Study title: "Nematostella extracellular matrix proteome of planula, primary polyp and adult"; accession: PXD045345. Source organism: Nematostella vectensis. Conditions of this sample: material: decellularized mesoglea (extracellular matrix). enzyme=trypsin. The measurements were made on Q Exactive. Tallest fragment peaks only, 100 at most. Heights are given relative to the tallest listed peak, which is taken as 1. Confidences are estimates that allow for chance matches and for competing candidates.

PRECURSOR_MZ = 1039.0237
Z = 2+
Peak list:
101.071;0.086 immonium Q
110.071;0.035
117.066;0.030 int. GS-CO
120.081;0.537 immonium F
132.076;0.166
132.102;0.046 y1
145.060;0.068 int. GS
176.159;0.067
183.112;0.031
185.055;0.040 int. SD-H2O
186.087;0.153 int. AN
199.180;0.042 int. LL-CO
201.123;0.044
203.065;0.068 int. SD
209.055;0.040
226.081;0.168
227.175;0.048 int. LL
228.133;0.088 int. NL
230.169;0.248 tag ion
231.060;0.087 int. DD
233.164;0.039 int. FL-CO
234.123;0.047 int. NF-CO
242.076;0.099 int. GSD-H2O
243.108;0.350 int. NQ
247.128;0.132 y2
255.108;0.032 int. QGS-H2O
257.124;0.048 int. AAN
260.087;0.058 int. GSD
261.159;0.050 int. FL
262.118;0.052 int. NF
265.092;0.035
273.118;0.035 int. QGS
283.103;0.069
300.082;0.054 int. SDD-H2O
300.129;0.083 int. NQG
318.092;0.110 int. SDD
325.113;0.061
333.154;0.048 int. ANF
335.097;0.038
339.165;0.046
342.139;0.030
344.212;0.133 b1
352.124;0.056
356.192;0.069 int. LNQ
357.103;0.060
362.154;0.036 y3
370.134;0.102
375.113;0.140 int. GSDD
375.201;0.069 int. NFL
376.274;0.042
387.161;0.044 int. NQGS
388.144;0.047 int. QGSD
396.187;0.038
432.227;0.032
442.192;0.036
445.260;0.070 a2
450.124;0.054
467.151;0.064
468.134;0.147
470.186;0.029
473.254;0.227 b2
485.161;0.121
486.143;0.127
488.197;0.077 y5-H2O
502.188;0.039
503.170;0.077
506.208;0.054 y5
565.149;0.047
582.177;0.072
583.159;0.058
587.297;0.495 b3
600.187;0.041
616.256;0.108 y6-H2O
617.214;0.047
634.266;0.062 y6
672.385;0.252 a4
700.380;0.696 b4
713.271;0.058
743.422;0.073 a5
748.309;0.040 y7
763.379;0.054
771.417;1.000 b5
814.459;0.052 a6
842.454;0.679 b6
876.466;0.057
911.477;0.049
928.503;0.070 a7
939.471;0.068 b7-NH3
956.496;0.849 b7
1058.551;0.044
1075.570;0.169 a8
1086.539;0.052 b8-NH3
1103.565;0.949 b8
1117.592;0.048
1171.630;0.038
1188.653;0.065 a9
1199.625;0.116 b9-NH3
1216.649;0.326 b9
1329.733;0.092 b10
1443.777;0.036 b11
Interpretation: [+229.1629]-NENLAANFLLNQGSDDL (confident)
Chemical formula: C86[13C]4H142N23[15N]O32 | Mass error: +0.1 ppm | Share of listed intensity explained: 80% | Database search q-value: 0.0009 | From protein: UV excision repair protein RAD23 (NEMVEDRAFT_v1g246958, A7SRL4) | Location: 348-364 | Taxon: Nematostella vectensis | Residues the ladder does not order: G13-S14